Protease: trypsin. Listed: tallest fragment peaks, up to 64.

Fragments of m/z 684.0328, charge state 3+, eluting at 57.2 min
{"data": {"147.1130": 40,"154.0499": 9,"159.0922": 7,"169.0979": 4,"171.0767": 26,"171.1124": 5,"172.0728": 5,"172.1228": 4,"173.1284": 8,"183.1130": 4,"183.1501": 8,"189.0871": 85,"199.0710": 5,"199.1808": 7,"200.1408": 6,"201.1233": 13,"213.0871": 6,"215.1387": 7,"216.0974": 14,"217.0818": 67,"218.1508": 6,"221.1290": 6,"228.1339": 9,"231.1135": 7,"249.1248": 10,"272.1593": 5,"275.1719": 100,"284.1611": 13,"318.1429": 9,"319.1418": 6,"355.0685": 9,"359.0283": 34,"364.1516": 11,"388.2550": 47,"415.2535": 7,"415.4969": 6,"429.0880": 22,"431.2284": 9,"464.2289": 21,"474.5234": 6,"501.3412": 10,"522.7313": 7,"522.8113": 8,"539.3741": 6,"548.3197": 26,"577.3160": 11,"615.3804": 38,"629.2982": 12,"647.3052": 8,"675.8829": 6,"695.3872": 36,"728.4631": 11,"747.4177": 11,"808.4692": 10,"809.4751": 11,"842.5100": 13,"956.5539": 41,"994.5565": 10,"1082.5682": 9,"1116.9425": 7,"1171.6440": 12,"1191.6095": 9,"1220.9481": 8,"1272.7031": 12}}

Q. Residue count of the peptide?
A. Length: 19 residues.

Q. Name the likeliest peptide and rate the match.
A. SEFTSLLTSQNNLNLIGAK, 0.99

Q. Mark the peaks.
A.
147.11 → y1
171.11 → internal-IG
189.09 → a2
199.07 → b2-H2O
200.14 → y2-H2O
201.12 → y2-NH3
215.14 → internal-LT
216.10 → internal-SQ
217.08 → b2
218.15 → y2
221.13 → internal-FT-CO
228.13 → internal-NL
231.11 → internal-FT-H2O
249.12 → internal-FT
275.17 → y3
364.15 → b3
388.26 → y4
415.25 → internal-TSLL
501.34 → y5
577.32 → y11-H2O^2
615.38 → y6
647.31 → b6-H2O
728.46 → y7
842.51 → y8
956.55 → y9
1171.64 → y11
1272.70 → y12

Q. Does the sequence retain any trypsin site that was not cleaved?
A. Missed cleavages: none.

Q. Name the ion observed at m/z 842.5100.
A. At m/z 842.5100: y8, corresponding to the last 8 residues (NLNLIGAK), charge 1+.

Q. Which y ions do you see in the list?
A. y1, y2, y3, y4, y5, y6, y7, y8, y9, y11 and y12.

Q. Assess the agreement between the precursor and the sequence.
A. m/z (calc) = 684.0320; error = +1.1 ppm.